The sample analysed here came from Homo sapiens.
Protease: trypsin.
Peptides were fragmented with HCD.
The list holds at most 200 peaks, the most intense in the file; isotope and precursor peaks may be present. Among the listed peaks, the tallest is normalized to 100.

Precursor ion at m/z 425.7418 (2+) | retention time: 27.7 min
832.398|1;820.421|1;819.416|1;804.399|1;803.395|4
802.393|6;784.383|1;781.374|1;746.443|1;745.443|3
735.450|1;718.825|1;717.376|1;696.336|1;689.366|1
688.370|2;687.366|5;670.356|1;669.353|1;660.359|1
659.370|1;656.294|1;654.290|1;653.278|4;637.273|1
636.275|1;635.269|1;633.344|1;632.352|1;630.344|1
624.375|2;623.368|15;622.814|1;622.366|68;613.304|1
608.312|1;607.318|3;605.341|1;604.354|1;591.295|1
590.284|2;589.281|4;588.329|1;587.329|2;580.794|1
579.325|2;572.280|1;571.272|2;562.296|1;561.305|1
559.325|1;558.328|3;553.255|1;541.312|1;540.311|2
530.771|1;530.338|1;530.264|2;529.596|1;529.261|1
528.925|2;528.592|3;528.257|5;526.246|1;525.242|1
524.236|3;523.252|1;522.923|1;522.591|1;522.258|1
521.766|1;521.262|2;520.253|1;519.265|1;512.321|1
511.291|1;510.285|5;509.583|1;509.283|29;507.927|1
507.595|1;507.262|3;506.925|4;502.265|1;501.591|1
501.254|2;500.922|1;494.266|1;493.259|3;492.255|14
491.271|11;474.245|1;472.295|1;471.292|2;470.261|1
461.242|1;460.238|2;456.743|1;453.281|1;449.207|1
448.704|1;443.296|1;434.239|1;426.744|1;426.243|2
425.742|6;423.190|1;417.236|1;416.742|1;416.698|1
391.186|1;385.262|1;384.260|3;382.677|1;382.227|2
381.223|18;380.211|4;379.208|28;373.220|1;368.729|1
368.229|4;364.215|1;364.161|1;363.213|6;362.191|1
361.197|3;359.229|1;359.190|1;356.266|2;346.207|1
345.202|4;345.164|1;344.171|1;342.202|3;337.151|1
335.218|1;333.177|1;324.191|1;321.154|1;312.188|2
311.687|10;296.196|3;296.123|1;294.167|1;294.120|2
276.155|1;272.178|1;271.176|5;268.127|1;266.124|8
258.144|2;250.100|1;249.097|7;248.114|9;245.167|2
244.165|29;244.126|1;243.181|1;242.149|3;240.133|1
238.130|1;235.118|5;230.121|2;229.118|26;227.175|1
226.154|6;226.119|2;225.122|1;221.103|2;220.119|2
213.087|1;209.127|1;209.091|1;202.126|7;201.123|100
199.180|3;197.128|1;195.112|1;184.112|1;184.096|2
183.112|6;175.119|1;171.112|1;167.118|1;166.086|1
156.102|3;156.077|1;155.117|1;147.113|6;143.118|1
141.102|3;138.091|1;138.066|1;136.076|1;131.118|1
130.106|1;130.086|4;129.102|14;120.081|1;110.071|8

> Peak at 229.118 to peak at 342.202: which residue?
Spacing 113.084 -> leucine or isoleucine (L/I), residue mass 113.084.

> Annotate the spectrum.
147.113  y1
244.165  y2
381.223  y3
509.283  y4
622.366  y5
311.687  y5 2+
735.450  y6
368.229  y6 2+
229.118  b2
342.202  b3
470.261  b4
607.318  b5
129.102  y1-H2O
130.086  y1-NH3
226.154  y2-H2O
363.213  y3-H2O
491.271  y4-H2O
492.255  y4-NH3
605.341  y5-NH3
324.191  b3-H2O
201.123  a2
579.325  a5
425.742  prec 2+
199.180  int(LI-CO)
227.175  int(LI)
235.118  int(HP)
238.130  int(QH-CO)
242.149  int(IQ)
266.124  int(QH)
379.208  int(IQH)
110.071  immonium H
130.106  y1-H2O iso1
202.126  a2 iso1
230.121  b2 iso1
245.167  y2 iso1
312.188  y5 2+ iso1
364.215  y3-H2O iso1
368.729  y6 2+ iso1
380.211  int(IQH) iso1
382.227  y3 iso1
426.243  prec 2+ iso1
426.744  prec 2+ iso2
493.259  y4-NH3 iso1
494.266  y4-NH3 iso2
510.285  y4 iso1
511.291  y4 iso2
623.368  y5 iso1
624.375  y5 iso2

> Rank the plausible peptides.
DLIQHPK
Conf.: confident, 99%

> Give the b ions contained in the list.
b2, b3, b4 and b5.